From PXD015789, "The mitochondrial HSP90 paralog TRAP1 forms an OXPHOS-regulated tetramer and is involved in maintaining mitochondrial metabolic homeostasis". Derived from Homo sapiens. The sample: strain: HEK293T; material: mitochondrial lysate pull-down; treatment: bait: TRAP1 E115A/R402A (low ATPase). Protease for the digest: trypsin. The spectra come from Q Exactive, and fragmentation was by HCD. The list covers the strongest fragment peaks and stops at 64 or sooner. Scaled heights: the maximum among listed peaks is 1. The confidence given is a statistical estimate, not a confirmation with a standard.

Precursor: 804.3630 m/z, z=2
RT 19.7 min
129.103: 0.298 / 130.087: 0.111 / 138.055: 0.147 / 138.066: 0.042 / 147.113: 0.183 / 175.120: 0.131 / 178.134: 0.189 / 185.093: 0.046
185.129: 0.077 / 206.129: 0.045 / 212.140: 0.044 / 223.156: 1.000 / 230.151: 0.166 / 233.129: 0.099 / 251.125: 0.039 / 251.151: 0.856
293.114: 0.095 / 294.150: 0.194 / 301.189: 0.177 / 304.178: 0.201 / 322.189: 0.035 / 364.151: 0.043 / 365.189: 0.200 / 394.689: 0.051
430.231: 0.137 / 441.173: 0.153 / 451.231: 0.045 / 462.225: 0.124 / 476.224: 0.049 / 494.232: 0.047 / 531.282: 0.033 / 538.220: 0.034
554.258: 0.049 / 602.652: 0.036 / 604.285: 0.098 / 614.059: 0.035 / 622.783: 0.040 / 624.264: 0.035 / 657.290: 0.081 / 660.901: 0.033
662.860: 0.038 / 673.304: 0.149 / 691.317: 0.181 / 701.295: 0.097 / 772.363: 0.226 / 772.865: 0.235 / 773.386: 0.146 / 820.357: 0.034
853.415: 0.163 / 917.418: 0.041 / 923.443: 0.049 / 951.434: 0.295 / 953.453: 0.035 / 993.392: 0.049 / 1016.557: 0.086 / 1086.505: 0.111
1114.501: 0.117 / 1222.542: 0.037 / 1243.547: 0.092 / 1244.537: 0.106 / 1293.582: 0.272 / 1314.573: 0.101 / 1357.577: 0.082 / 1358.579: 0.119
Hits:
1. HLAEH[Oxidation]SPYYEAM[Oxidation]K [90%]
Molecular formula: C71H102N18O23S; Precursor error: +1.8 ppm; Bonds covered: 11 of 12; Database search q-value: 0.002; From protein: Heat shock protein 75 kDa, mitochondrial (TRAP1, Q12931); Protein positions: 506-518; Neutral mass: 1606.711 Da; Stretches of unproven order: H1-L2
Ion assignments:
129.103,y1-H2O
130.087,y1-NH3
147.113,y1
185.093,internal SP
185.129,internal LA
223.156,a2
230.151,y2-CH4SO
251.151,b2
293.114,internal YE
294.150,y2
301.189,y3-CH4SO
304.178,b3-H2O
322.189,b3
364.151,internal YEA
365.189,y3
394.689,b7 2+
430.231,y4-CH4SO
441.173,internal AEH[Oxidation]S
451.231,b4
476.224,b8 2+
494.232,y4
604.285,b5
657.290,y5
673.304,b6-H2O
691.317,b6
772.363,precursor-CH4SO 2+
772.865,precursor-CH4SO 2+ isotope
820.357,y6
853.415,y7-CH4SO
917.418,y7
923.443,a8
951.434,b8
1086.505,a9
1114.501,b9
1222.542,y10-CH4SO
1243.547,b10
1293.582,y11-CH4SO
1314.573,b11
1357.577,y11
1358.579,y11 isotope